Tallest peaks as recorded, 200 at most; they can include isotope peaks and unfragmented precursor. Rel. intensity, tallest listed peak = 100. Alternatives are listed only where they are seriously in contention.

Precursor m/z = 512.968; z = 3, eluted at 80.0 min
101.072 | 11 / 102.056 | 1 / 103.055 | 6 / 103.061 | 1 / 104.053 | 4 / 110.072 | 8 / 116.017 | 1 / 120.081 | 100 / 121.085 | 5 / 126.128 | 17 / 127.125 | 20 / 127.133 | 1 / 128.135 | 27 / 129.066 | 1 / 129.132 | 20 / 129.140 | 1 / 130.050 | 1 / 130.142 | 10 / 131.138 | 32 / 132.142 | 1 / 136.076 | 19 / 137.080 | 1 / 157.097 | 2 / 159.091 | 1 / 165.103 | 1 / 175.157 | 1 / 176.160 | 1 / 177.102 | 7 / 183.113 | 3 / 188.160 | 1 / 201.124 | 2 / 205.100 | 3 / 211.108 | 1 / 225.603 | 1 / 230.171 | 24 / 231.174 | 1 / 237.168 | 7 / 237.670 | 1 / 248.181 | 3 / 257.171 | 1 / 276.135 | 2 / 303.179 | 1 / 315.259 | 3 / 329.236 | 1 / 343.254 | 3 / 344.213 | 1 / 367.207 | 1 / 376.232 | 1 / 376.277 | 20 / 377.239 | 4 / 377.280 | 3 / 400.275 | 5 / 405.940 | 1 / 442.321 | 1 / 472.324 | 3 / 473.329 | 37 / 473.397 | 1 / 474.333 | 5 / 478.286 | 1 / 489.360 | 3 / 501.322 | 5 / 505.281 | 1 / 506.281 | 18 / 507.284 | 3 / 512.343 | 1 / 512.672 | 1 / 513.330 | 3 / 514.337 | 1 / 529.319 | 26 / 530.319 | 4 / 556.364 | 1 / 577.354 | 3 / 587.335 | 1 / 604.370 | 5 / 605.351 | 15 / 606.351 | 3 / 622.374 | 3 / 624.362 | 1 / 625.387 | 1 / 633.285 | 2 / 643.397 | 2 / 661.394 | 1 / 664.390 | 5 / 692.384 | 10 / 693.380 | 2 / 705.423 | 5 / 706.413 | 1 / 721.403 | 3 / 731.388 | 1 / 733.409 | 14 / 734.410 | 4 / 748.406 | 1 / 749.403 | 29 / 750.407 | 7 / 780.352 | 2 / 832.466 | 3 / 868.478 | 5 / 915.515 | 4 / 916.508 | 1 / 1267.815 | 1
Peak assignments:
ion	m/z
y1+	376.277
y2+	473.329
y2++	237.168
y3+	604.370
y4+	705.423
b1+	377.239
b2+	506.281
b3+	605.351
b4+	733.409
b3-H2O+	587.335
b6-H2O+	915.515
a2+	478.286
a3+	577.354
internal VT-H2O	183.113
internal VT	201.124
imm. Q	101.072
imm. E	102.056
imm. M	104.053
imm. F	120.081
intact tag	230.171
reporter ion	126.128
reporter ion	127.125
reporter ion	127.133
reporter ion	128.135
reporter ion	129.132
reporter ion	129.140
reporter ion	130.142
reporter ion	131.138
imm. F isotope	121.085
reporter ion isotope	132.142
intact tag isotope	231.174
y2++ isotope	237.670
y1+ isotope	377.280
y2+ isotope	474.333
b2+ isotope	507.284
b3+ isotope	606.351
b4+ isotope	734.410
Peptide: [TMT6plex]-FEVQVTMPK[TMT6plex] - secure
Elemental formula: C65[13C]8H119N13[15N]2O18S
Monoisotopic mass: 1535.8787 Da
Explained intensity: 67%
Bond coverage: 8 of 8
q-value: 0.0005
From protein: Alpha-2-macroglobulin (A2M, A0ABI7YCN6)
Residues: 218-226
Residues whose order the peaks leave open: none

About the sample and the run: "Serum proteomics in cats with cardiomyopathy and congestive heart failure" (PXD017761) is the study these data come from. Biological source: Felis catus. Experimental condition: material: serum. Enzymatic digestion was performed using trypsin. What were the spectra measured on? Q Exactive.